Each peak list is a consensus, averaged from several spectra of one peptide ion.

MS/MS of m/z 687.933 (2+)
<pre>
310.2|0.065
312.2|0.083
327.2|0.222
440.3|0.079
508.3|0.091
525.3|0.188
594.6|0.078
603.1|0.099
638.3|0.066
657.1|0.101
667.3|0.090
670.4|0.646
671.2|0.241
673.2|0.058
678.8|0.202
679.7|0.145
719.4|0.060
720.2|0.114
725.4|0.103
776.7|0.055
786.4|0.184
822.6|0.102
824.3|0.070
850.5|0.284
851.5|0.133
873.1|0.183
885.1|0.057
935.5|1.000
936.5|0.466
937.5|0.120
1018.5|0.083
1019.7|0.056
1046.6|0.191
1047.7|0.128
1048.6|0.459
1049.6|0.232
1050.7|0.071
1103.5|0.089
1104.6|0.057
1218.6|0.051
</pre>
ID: AVRLPLSLPVGPR
Reliability: 0.99
Chemical formula: C63H111N19O15; Monoisotopic mass: 1373.8507 Da; Share of listed intensity explained: 63%; Cleavages seen: 8 of 12; Residues whose order the peaks leave open: A1-V2, P5-L6, P9-V10, P12-R13
Fragment assignments: 525.3: y(5); 638.3: y(6); 725.4: y(7); 935.5: y(9); 1048.6: y(10); 603.1: y(11)^2; 327.2: b(3); 440.3: b(4); 850.5: b(8); 1046.6: b(10); 1103.5: b(11); 312.2: y(3)-NH3; 508.3: y(5)-NH3; 310.2: b(3)-NH3; 719.4: b(7)-H2O; 678.8: precursor-H2O^2; 851.5: b(8) 13C; 936.5: y(9) 13C; 1047.7: b(10) 13C; 1049.6: y(10) 13C; 1104.6: b(11) 13C

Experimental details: The sample was taken from Gallus gallus. Fragmentation | CID. The fragment scans are low resolution (about ±0.5 m/z).